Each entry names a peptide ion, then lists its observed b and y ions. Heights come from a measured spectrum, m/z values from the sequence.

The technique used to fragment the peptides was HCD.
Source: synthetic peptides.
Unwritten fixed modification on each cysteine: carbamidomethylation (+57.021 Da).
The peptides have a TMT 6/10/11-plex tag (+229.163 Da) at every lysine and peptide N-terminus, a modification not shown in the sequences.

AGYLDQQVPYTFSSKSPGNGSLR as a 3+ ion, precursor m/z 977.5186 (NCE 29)
[175.119,273] [y1]
[301.207,273] [b1]
[521.292,364] [b3]
[634.376,455] [b4]
[700.374,273] [y7]
[749.403,1000] [b5]
[787.406,182] [y8]
[877.462,455] [b6]
[913.984,909] [y15(2+)]
[963.518,273] [y16(2+)]
[1005.520,727] [b7]
[1072.575,91] [b15(2+)]
[1091.576,273] [y18(2+)]
[1104.589,636] [b8]
[1116.091,91] [b16(2+)]
[1149.090,91] [y19(2+)]
[1205.632,91] [y20(2+)]
[1231.696,91] [y10]
[1318.728,182] [y11]
[1378.718,182] [b22(2+)]
[1465.796,182] [y12]
[1566.844,91] [y13]
[1826.960,455] [y15]

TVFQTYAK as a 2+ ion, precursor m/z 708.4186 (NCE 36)
[331.218,1000] [b1]
[376.276,630] [y1]
[430.286,880] [b2]
[447.313,570] [y2]
[577.355,550] [b3]
[610.376,540] [y3]
[705.413,660] [b4]
[711.424,740] [y4]
[806.461,420] [b5]
[839.482,450] [y5]
[969.524,270] [b6]
[986.551,770] [y6]
[1040.561,260] [b7]
[1085.619,400] [y7]

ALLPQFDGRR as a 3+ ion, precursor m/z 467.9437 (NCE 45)
[175.119,420] [y1]
[194.624,230] [y3(2+)]
[301.207,870] [b1]
[325.672,10] [y5(2+)]
[331.220,10] [y2]
[388.242,50] [y3]
[414.291,1000] [b2]
[438.228,50] [y7(2+)]
[527.375,420] [b3]

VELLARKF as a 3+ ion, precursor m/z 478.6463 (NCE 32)
[166.086,65] [y1]
[329.239,129] [b1]
[340.226,32] [y3(2+)]
[375.745,32] [y4(2+)]
[432.287,32] [y5(2+)]
[456.297,161] [b6(2+)]
[458.281,613] [b2]
[488.829,645] [y6(2+)]
[523.344,484] [y2]
[553.350,290] [y7(2+)]
[571.365,1000] [b3]
[684.449,452] [b4]
[750.482,32] [y4]
[755.486,97] [b5]
[1105.693,32] [y7]

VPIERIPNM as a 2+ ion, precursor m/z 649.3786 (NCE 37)
[150.058,10] [y1]
[264.101,20] [y2]
[329.239,420] [b1]
[361.154,80] [y3]
[412.763,160] [b5(2+)]
[469.305,20] [b6(2+)]
[474.238,20] [y4]
[539.375,60] [b3]
[574.853,40] [b8(2+)]
[630.339,70] [y5]
[668.418,60] [b4]
[759.382,30] [y6]
[824.519,20] [b5]
[872.466,40] [y7]
[969.519,1000] [y8]

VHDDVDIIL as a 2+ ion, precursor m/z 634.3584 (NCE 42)
[132.102,20] [y1]
[245.186,50] [y2]
[329.239,120] [b1]
[348.679,1000] [b4(2+)]
[398.214,100] [b5(2+)]
[455.727,830] [b6(2+)]
[466.298,120] [b2]
[581.324,100] [b3]
[696.351,230] [b4]
[795.420,40] [b5]
[910.447,440] [b6]
[1023.531,20] [b7]

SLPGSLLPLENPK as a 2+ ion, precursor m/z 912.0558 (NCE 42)
[317.202,1000] [b1]
[376.276,220] [y1]
[430.286,530] [b2]
[473.328,800] [y2]
[527.339,20] [b3]
[584.361,60] [b4]
[587.371,110] [y3]
[671.393,240] [b5]
[716.414,50] [y4]
[784.477,160] [b6]
[829.498,20] [y5]
[897.561,110] [b7]
[926.551,150] [y6]
[1039.635,20] [y7]

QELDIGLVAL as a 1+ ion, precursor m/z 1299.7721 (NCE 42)
[358.229,520] [b1]
[487.271,630] [b2]
[600.355,170] [b3]
[715.382,1000] [b4]
[828.466,100] [b5]
[885.488,200] [b6]
[998.572,20] [b7]

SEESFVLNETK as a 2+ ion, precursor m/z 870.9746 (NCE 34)
[317.202,340] [b1]
[376.276,750] [y1]
[446.245,500] [b2]
[477.323,850] [y2]
[575.287,650] [b3]
[606.366,390] [y3]
[662.319,550] [b4]
[720.409,720] [y4]
[809.388,950] [b5]
[833.493,990] [y5]
[908.456,1000] [b6]
[932.561,400] [y6]
[1021.540,550] [b7]
[1079.630,200] [y7]
[1135.583,280] [b8]
[1166.662,370] [y8]
[1264.626,320] [b9]
[1295.704,170] [y9]
[1365.674,110] [b10]
[1424.747,100] [y10]

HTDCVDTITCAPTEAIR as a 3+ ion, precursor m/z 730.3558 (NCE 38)
[175.119,380] [y1]
[288.203,20] [y2]
[292.156,160] [b3(2+)]
[343.695,90] [y6(2+)]
[359.240,210] [y3]
[367.229,210] [b1]
[372.171,720] [b4(2+)]
[421.705,110] [b5(2+)]
[468.277,80] [b2]
[479.219,720] [b6(2+)]
[488.283,70] [y4]
[529.742,270] [b7(2+)]
[583.304,550] [b3]
[589.330,120] [y5]
[686.383,1000] [y6]
[743.334,480] [b4]
[757.420,470] [y7]
[842.403,190] [b5]
[917.451,570] [y8]
[957.430,430] [b6]
[1018.499,820] [y9]
[1058.477,190] [b7]
[1131.583,130] [y10]
[1171.562,40] [b8]
[1232.630,70] [y11]
[1347.657,50] [y12]